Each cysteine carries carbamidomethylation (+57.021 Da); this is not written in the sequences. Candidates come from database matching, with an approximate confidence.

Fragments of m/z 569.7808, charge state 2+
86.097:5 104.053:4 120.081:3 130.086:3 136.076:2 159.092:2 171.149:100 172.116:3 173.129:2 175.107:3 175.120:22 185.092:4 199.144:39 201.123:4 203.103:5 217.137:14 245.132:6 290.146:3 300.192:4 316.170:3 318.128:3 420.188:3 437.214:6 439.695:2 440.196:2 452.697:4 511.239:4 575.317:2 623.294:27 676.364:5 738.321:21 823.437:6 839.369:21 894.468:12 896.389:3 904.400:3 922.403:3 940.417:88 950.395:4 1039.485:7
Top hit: VVTTDWFDR
Match confidence: confident, 99%
Modifications: none
Calculated mass: 1137.5455 Da
Bond coverage: 8 of 8
Species: Photorhabdus laumondii
Assignments: y1 = 175.120, y2 = 290.146, y3 = 437.214, y4 = 623.294, y5 = 738.321, y6 = 839.369, y6++ = 420.188, y7 = 940.417, y8 = 1039.485, b2 = 199.144, b3 = 300.192, y7-H2O = 922.403, y8-H2O++ = 511.239, a2 = 171.149, int(VT-CO) = 173.129, int(TT-CO) = 175.107, int(TT-H2O) = 185.092, int(VT) = 201.123, int(TT) = 203.103, int(TTD) = 318.128, imm F = 120.081, imm W = 159.092

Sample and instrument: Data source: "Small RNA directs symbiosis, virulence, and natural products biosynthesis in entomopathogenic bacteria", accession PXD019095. The sample material stems from Photorhabdus laumondii. enzyme=trypsin. Instrument = Q Exactive.